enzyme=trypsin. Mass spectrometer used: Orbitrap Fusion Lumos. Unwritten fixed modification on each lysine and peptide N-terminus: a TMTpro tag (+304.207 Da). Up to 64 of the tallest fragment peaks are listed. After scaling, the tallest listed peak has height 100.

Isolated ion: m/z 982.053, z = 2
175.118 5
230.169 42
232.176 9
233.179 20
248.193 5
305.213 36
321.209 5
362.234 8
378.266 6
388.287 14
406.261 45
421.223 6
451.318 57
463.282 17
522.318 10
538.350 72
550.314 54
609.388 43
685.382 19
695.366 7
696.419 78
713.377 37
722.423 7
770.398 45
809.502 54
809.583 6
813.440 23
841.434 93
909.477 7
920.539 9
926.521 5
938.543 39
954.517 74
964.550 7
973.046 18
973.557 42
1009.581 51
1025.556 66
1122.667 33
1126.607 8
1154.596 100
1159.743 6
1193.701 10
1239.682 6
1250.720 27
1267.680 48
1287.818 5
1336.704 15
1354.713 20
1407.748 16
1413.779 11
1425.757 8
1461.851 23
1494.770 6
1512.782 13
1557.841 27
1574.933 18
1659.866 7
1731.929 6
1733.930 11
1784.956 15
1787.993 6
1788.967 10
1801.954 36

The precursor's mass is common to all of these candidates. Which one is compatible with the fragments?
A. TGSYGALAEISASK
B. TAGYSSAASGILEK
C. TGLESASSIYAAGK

A, sequence TGSYGALAEISASK.

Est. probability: 99%
Labelled peaks: 305.213 intact tag; 378.266 a1+; 406.261 b1+; 451.318 y1+; 463.282 b2+; 522.318 a3+; 538.350 y2+; 550.314 b3+; 609.388 y3+; 685.382 a4+; 695.366 b4-H2O+; 696.419 y4+; 713.377 b4+; 770.398 b5+; 809.502 y5+; 813.440 a6+; 841.434 b6+; 920.539 y6-H2O+; 926.521 a7+; 938.543 y6+; 954.517 b7+; 973.046 parent-H2O++; 1009.581 y7+; 1025.556 b8+; 1122.667 y8+; 1126.607 a9+; 1154.596 b9+; 1193.701 y9+; 1239.682 a10+; 1250.720 y10+; 1267.680 b10+; 1336.704 b11-H2O+; 1354.713 b11+; 1407.748 b12-H2O+; 1413.779 y11+; 1425.757 b12+; 1494.770 b13-H2O+; 1512.782 b13+; 1557.841 y13+